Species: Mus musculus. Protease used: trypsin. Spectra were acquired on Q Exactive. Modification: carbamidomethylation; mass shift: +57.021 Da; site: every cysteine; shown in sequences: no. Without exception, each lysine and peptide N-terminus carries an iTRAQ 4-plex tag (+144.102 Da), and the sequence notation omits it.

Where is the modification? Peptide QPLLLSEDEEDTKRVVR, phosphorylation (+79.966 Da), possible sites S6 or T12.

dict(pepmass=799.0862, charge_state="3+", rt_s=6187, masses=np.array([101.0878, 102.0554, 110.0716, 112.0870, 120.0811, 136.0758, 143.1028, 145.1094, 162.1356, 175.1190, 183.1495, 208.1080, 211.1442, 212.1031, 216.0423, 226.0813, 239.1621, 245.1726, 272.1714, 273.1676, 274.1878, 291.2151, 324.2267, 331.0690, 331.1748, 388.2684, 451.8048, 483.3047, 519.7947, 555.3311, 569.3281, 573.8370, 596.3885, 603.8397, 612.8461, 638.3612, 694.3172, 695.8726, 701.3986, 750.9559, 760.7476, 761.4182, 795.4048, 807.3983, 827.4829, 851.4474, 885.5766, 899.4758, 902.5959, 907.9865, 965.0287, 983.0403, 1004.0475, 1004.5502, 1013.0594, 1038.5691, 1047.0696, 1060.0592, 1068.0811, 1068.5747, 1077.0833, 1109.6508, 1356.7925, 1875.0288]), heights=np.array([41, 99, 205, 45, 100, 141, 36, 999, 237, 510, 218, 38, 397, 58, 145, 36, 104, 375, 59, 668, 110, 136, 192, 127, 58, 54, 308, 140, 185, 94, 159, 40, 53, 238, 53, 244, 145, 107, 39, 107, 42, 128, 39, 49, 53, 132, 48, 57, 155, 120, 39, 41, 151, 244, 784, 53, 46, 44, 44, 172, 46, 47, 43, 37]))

S6 is the modified position, so the peptide reads QPLLLS[Phospho]EDEEDTKRVVR. Take y6^2 at 451.8048, y9^2 at 638.3612 and y6 at 902.5959: this evidence fits S6 and not T12.

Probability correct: 0.99
Explained peaks: 175.1190 = y1, 274.1878 = y2, 902.5959 = y6, 451.8048 = y6^2, 573.8370 = y8^2, 638.3612 = y9^2, 695.8726 = y10^2, 273.1676 = b1, 483.3047 = b3, 596.3885 = b4, 885.5766 = y6-17, 851.4474 = y13-98^2, 907.9865 = y14-98^2, 1013.0594 = y16-98^2, 245.1726 = a1, 324.2267 = int. PLL, 102.0554 = imm E, 112.0870 = imm R-17, 145.1094 = whole tag